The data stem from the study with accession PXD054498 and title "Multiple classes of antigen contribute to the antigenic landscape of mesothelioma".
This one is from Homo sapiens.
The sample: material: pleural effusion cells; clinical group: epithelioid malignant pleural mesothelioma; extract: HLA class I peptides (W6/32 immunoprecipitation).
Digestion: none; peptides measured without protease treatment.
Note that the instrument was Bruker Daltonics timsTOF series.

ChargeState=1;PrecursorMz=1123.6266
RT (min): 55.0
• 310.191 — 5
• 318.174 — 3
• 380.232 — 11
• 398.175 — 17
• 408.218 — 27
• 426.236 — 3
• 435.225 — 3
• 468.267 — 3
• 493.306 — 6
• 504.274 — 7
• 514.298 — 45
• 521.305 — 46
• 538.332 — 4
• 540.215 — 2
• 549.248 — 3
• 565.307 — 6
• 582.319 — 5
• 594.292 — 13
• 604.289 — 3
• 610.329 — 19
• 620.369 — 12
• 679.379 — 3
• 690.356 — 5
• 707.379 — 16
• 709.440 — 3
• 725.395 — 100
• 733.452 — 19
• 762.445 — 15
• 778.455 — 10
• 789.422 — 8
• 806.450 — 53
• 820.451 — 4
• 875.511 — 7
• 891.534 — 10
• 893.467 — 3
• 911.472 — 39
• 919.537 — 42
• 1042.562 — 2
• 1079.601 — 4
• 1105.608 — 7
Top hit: VIWPNPVIW, probability 95%
Modified residues: none
Elemental formula: C58H82N12O11
Precursor error: -2.9 ppm
Share of listed intensity explained: 76%
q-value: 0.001
Residues whose order the peaks leave open: V1-I2, P4-N5
Marked peaks:
y(2)+ 318.174
int. WPN 398.175
int. PNPV 408.218
y(4)+ 514.298
int. PNPVI 521.305
b(5)+ 610.329
a(6)+ 679.379
b(6)-NH3+ 690.356
b(6)+ 707.379
y(6)+ 725.395
a(7)+ 778.455
b(7)-NH3+ 789.422
b(7)+ 806.450
a(8)+ 891.534
y(7)+ 911.472
b(8)+ 919.537
p-H2O+ 1105.608